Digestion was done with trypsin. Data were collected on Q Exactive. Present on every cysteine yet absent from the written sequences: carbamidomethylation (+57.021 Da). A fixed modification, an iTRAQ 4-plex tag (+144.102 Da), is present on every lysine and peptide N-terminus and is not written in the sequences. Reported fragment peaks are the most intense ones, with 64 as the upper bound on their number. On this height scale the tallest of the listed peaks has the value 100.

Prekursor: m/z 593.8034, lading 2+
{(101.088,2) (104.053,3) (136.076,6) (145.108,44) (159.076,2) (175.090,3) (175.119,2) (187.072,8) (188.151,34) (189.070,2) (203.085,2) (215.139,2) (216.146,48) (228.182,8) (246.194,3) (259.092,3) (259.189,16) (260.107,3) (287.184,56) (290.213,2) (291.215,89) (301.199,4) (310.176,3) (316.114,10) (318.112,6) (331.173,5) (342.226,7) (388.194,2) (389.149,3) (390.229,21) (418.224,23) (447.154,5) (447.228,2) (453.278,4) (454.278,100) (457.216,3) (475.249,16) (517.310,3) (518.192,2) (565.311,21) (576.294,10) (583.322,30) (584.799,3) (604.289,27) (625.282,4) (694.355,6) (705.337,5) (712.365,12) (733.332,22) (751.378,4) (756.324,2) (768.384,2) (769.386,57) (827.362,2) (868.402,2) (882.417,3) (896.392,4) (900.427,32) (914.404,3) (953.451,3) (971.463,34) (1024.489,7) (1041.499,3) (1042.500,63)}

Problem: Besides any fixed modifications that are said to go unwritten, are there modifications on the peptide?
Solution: No, there is none to report.

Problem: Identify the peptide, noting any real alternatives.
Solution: AAMGEEYK
Posterior probability: 99%

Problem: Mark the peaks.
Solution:
104.053 immonium M
136.076 immonium Y
145.108 cleaved tag
159.076 GE-CO internal
175.090 AM-CO internal
187.072 GE internal
188.151 a1
189.070 MG internal
203.085 AM internal
216.146 b1
259.092 EE internal
259.189 a2
260.107 AMG internal
287.184 b2
291.215 y1
316.114 GEE internal
318.112 MGE internal
389.149 AMGE internal
390.229 a3
418.224 b3
447.154 MGEE internal
454.278 y2
475.249 b4
565.311 y3-H2O
576.294 a5
583.322 y3
584.799 parent-H2O 2+
604.289 b5
694.355 y4-H2O
705.337 a6
712.365 y4
733.332 b6
751.378 y5-H2O
769.386 y5
868.402 a7
882.417 y6-H2O
896.392 b7
900.427 y6
953.451 y7-H2O
971.463 y7

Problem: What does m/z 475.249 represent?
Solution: m/z 475.249 is labelled b4, which refers to the first 4 residues (AAMG), charge 1+.